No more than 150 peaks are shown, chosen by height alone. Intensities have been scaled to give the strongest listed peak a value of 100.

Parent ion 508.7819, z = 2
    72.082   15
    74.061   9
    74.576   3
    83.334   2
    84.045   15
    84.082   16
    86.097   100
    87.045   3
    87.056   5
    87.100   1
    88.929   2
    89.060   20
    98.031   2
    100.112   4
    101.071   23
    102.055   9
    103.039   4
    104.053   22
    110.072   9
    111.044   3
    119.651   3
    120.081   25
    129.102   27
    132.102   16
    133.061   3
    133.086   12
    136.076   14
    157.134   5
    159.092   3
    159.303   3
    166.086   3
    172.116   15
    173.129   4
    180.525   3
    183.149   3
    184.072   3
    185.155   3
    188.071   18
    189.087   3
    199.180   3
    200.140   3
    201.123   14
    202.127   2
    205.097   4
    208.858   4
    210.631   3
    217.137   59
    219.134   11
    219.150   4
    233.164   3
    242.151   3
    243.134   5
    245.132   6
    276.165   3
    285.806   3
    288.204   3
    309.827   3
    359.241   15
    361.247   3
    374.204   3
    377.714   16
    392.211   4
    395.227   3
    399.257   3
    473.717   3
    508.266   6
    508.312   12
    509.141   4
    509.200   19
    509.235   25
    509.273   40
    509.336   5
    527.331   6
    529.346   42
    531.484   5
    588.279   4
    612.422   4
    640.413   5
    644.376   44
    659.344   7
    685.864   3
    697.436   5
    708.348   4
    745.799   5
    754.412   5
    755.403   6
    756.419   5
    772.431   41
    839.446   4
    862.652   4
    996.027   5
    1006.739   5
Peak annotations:
immonium Q-NH3: 84.05
immonium L/I: 86.10
immonium L/I 13C: 87.10
immonium Q: 101.07
immonium M: 104.05
y1: 132.10
a2: 217.14
internal-LQ: 242.15
b2: 245.13
y2: 288.20
y3: 359.24
y7-H2O(2+): 377.71
y5: 529.35
y6: 644.38
y7-NH3: 755.40
y7: 772.43
Peptide call: MLQDGIARL, 0.99
Modified residues: none | Formula: C43H77N13O13S | Theoretical neutral mass: 1015.5485 Da | Explained intensity: 44% | Bonds covered: 6 of 8 | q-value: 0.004 | From protein: Ribosomal oxygenase 1 (RIOX1, Q9H6W3) | Location: 550-558 | Taxon: Homo sapiens | Neutral mass: 1015.549 Da

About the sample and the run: The sample analysed here came from Homo sapiens. Experimental condition: material: ovarian tumor tissue; clinical group: high-grade serous ovarian carcinoma; extract: MHC class I immunoprecipitated peptides (W6/32). The experiment did not involve protease digestion of the sample. Data were collected on Q Exactive HF.